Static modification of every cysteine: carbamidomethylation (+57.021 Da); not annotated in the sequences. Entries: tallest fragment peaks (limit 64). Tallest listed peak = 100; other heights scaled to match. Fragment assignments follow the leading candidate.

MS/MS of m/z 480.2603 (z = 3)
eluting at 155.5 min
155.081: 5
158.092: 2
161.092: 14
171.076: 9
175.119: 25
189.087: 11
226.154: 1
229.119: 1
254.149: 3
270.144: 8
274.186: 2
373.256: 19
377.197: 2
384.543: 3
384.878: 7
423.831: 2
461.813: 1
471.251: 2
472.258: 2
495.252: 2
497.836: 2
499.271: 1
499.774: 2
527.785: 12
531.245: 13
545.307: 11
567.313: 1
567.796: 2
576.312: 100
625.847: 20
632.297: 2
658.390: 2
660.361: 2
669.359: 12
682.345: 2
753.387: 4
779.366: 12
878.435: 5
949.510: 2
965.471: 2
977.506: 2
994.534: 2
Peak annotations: nothing assigned
Interpretation: unidentified

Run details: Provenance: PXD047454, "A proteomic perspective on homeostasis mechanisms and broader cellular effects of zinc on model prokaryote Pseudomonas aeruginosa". The sample was prepared from Pseudomonas aeruginosa PAO1. Digestion enzyme: trypsin. Measured on Q Exactive.